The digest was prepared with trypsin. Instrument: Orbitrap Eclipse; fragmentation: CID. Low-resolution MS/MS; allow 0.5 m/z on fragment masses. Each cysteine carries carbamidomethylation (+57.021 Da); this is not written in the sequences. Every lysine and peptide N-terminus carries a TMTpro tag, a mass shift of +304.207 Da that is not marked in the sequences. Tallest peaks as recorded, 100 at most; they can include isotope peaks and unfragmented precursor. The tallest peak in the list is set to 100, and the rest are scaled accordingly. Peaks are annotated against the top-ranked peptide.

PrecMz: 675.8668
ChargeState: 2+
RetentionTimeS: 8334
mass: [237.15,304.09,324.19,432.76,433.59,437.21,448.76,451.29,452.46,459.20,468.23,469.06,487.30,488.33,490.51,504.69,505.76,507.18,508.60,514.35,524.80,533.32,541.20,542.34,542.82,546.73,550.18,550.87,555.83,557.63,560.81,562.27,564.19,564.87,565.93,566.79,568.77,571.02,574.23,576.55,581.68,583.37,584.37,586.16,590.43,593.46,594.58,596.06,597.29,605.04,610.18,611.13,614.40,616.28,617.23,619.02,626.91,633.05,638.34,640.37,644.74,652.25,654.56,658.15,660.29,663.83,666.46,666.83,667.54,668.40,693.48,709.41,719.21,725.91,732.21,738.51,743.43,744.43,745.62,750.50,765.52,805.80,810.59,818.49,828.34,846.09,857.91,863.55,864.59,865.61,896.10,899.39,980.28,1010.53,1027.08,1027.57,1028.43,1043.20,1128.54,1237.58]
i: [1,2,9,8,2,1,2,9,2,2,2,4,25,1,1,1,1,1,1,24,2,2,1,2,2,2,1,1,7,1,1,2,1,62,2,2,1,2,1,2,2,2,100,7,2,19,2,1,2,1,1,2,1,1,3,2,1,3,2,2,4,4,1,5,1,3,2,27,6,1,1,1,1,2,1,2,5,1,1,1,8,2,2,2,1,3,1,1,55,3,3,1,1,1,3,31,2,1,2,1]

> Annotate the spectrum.
324.19 = y3 | 487.30 = y4 | 488.33 = y4 13C | 652.25 = b3 | 666.83 = prec-H2O++ | 765.52 = b4 | 864.59 = b5 | 865.61 = b5 13C | 1027.57 = b6 | 1028.43 = b6 13C | 1128.54 = b7

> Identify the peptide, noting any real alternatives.
- FAELVYTGF: 0.99